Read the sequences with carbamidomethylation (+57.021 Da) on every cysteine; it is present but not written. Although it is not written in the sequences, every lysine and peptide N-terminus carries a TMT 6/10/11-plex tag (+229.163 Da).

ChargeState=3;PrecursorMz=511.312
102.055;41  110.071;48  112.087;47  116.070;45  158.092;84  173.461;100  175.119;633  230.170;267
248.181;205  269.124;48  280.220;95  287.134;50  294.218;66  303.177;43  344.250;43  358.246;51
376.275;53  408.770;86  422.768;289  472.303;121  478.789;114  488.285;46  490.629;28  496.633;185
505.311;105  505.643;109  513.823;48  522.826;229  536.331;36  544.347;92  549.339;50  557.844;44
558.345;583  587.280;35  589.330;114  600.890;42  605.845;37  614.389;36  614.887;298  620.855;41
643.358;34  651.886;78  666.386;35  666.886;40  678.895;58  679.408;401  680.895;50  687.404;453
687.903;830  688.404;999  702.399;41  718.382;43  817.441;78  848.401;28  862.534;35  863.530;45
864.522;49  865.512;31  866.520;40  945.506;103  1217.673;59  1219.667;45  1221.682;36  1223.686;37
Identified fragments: 102.055 (immonium E) | 112.087 (immonium R-NH3) | 158.092 (y1-NH3) | 175.119 (y1) | 230.170 (intact tag) | 287.134 (y2-NH3) | 294.218 (b1(2+)) | 358.246 (b2(2+)) | 422.768 (b3(2+)) | 472.303 (b4(2+)) | 488.285 (y4) | 505.311 (parent-H2O(3+)) | 505.643 (parent-H2O(3+) 13C) | 513.823 (b5-H2O(2+)) | 522.826 (b5(2+)) | 549.339 (b6-H2O(2+)) | 558.345 (b6(2+)) | 589.330 (y5) | 614.887 (b7(2+)) | 679.408 (b8(2+)) | 688.404 (y6) | 817.441 (y7) | 945.506 (y8)
Peptide candidates:
1) KQEVTAIER, probability 0.99
Modifications: only the fixed ones
Intensity explained: 58%
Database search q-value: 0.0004
Protein match: Protein FAM114A2 (FAM114A2, Q9NRY5)
Taxon: Homo sapiens
Neutral mass: 1530.914 Da
Order not shown by the fragments: none

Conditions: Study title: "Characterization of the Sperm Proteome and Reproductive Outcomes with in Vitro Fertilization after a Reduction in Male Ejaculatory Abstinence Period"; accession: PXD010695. This sample is of Homo sapiens origin. Conditions of this sample: material: sperm from semen; clinical group: normal. Cleavage enzyme: trypsin. MS2 spectra: HCD, acquired on Orbitrap Fusion.